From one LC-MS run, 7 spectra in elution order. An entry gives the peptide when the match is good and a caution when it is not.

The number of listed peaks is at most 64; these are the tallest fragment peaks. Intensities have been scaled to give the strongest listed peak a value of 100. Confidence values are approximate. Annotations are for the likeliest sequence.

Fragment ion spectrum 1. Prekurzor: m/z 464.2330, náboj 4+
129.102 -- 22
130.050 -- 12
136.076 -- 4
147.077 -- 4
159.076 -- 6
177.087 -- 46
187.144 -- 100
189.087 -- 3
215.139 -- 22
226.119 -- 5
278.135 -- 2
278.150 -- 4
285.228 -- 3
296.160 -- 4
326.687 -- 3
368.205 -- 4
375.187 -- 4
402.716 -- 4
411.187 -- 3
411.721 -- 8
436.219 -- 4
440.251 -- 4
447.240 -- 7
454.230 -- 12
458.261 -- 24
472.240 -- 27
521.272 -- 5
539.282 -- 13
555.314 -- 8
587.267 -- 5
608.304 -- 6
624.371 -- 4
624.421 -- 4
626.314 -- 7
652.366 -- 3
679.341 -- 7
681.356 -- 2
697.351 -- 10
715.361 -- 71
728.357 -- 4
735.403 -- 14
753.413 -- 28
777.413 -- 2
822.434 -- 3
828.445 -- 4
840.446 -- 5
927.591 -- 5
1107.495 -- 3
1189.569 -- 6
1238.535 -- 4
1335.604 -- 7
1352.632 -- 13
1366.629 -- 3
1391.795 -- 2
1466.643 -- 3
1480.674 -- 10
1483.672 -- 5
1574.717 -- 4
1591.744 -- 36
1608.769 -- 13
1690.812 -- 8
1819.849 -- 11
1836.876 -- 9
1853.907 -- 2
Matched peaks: y1-NH3 (130.050), imm Y (136.076), y1 (147.077), b2-NH3 (226.119), y9 (1189.569), y10-NH3 (1335.604), y10 (1352.632), y11-NH3 (1466.643), y11 (1483.672), b12-NH3 (1591.744), b12 (1608.769), b13-NH3 (1690.812), precursor (1853.907)
Top hit: KNKMYSREWNRDVQ
Confidence: fairly high
Precursor error: +1.4 ppm
Organism: Homo sapiens

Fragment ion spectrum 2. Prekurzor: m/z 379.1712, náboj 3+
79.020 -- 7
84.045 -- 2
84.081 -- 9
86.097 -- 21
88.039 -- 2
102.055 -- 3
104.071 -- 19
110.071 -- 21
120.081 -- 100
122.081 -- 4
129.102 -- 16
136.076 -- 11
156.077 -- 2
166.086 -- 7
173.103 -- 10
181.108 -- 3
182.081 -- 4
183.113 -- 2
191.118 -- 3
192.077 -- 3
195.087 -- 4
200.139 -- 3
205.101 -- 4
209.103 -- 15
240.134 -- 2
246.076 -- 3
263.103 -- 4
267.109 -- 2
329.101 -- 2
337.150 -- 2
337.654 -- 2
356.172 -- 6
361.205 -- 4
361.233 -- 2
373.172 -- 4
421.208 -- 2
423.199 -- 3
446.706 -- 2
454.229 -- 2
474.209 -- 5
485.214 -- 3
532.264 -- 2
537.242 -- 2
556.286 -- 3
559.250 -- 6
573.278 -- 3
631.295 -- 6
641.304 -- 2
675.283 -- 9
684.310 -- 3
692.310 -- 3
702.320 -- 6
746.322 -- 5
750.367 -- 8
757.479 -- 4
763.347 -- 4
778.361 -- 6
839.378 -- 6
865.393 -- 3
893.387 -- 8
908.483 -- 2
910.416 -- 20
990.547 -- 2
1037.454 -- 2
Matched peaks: no assignments
Top hit: no confident match

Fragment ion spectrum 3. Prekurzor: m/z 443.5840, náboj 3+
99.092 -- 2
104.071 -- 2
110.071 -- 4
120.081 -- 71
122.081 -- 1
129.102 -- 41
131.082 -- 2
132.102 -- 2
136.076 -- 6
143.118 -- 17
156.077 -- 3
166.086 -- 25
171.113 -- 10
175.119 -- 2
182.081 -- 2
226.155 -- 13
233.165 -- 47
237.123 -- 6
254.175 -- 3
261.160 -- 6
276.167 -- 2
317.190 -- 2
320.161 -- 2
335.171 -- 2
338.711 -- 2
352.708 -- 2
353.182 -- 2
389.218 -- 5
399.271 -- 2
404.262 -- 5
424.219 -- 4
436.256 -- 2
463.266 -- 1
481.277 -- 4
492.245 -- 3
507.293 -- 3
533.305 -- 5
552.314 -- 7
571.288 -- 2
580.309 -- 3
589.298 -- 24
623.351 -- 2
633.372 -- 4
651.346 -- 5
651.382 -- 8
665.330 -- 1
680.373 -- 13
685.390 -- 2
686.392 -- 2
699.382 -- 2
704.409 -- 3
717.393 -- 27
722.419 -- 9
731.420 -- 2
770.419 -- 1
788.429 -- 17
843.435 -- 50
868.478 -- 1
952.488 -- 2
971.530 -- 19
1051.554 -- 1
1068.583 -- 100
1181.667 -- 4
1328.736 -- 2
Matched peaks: imm F (120.081), y1 (132.102), imm Y (136.076), a2 (233.165), b2 (261.160), y6^2+ (389.218), b3 (424.219), b8-H2O^2+ (533.305), b4 (552.314), b5 (680.373), y8-NH3 (1051.554), y8 (1068.583), precursor (1328.736)
Top hit: LFYKQQKFNL
Confidence: low

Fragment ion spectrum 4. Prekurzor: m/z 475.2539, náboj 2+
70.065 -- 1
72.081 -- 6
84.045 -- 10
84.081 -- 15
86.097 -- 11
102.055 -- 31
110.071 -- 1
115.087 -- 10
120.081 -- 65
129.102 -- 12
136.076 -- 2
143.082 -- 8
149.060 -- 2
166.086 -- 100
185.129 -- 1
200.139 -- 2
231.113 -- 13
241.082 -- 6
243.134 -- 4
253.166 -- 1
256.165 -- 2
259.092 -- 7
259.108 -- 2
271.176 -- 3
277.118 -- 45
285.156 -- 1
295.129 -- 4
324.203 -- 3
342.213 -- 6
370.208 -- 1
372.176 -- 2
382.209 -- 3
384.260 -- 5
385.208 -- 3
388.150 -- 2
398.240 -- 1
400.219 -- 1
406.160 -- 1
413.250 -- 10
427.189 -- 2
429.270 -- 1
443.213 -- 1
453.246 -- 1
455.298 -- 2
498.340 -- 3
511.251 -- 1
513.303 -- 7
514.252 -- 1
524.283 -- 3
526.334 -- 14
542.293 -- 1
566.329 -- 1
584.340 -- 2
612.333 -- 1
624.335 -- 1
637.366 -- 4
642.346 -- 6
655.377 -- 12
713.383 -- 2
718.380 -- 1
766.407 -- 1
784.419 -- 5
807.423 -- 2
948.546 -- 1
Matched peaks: imm E-H2O (84.045), imm K-NH3 (84.081), imm L/I (86.097), imm E (102.055), a2 (115.087), imm F (120.081), b2 (143.082), y1 (166.086), int AL (185.129), int AK (200.139), int EE-H2O (241.082), int LE (243.134), b3-H2O (253.166), int AAL (256.165), int EE (259.092), b3 (271.176), y2-H2O (277.118), y2 (295.129), b4-H2O (324.203), b4 (342.213), int LEE (372.176), int KAAL (384.260), int AALE (385.208), y3-H2O (406.160), b5 (413.250), int ALEE (443.213), a6 (498.340), b6 (526.334), b7-H2O (637.366), b7 (655.377), b8-H2O (766.407), b8 (784.419), y7 (807.423)
Top hit: AAKAALEEF
Confidence: high
Precursor error: +1.7 ppm
Organism: Homo sapiens

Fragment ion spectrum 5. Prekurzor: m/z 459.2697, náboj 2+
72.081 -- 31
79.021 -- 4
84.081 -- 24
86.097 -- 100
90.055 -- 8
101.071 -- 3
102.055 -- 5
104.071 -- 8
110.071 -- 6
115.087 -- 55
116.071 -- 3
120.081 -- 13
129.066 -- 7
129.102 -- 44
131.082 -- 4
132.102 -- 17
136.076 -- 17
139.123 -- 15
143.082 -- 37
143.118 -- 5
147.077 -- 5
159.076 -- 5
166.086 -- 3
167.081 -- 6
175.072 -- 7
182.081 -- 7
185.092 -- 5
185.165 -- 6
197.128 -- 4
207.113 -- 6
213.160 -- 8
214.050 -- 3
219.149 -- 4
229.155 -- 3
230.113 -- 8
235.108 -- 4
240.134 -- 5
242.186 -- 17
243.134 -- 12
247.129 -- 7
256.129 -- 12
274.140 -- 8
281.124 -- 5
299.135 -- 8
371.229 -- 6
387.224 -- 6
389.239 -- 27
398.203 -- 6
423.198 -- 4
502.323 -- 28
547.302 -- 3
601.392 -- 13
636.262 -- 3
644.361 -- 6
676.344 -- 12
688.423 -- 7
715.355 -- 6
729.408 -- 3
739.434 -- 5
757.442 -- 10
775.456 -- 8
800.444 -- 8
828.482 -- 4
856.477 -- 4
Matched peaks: no assignments
Top hit: none found

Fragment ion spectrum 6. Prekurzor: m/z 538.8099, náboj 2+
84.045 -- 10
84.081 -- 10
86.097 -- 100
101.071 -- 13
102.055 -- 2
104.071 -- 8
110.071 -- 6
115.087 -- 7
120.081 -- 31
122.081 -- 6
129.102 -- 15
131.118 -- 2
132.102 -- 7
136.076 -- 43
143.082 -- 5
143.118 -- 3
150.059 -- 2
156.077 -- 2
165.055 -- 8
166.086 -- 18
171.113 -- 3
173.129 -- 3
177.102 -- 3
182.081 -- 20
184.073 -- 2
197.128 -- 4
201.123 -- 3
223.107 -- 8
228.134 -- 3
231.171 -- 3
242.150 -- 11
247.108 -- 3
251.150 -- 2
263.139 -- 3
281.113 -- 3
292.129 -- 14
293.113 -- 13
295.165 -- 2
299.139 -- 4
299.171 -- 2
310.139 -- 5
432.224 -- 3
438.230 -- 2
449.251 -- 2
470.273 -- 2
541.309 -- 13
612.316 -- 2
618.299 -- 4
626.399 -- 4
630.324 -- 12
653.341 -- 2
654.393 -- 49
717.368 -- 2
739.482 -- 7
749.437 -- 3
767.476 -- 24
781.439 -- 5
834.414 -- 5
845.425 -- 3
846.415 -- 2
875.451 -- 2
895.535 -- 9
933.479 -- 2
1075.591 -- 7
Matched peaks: imm E-H2O (84.045), imm L/I (86.097), imm Q (101.071), imm E (102.055), imm Y (136.076), y1 (182.081), y2-H2O (292.129), y2-NH3 (293.113), y2 (310.139), b4 (470.273), b5 (541.309), a6 (626.399), b6 (654.393), a7 (739.482), b7 (767.476), b8 (895.535)
Top hit: RAIEALLQY
Confidence: fairly high
Precursor error: +2.5 ppm
Organism: Homo sapiens
Probable second peptide in the scan: AAVGFPTHLY/2 at m/z 538.28, with b2 (143.082), b3 (242.150), y2 (295.165), b4 (299.171), y3 (432.224), y5 (630.324), y7 (834.414), y8 (933.479)

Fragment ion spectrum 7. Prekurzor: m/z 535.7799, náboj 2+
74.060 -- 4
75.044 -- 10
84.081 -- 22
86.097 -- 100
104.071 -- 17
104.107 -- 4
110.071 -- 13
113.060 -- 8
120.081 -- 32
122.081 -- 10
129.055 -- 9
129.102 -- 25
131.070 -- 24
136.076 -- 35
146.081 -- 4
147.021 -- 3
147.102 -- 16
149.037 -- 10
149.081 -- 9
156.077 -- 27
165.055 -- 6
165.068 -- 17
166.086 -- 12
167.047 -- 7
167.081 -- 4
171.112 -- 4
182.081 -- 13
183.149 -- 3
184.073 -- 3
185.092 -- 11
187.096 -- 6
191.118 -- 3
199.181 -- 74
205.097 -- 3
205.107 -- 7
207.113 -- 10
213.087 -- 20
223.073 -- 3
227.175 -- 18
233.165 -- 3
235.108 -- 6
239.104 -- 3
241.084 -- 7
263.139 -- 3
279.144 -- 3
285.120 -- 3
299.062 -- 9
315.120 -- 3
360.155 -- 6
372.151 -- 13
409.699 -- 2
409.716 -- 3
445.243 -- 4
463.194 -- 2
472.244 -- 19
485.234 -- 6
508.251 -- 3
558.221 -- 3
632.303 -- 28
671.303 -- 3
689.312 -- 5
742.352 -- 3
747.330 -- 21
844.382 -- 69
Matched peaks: imm L/I (86.097), imm H (110.071), imm F (120.081), y1 (156.077), int PD-CO (185.092), a2 (199.181), int PD (213.087), b2 (227.175), y2 (285.120), int PDF (360.155), y3 (372.151), y4 (485.234), y5 (632.303), int PDFLSE (689.312), y6 (747.330), y7 (844.382)
Top hit: LLPDFLSEH
Confidence: high
Precursor error: +0.8 ppm
Organism: Homo sapiens

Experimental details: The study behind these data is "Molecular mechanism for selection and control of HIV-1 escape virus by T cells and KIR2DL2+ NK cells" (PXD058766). The study's record names Homo sapiens and Human immunodeficiency virus 1. Sample details: strain: CD4.221-C*12:02; material: B lymphoblastoid cells; treatment: HIV-1 NL4-3 PolV472A infection; genotype: virus Pol V472A mutant; time: 3 days post infection; extract: HLA class I peptides (W6/32 immunoprecipitation); fraction: odd fraction pool. Proteolytic digestion was not part of the sample preparation. The instrument was Q Exactive HF.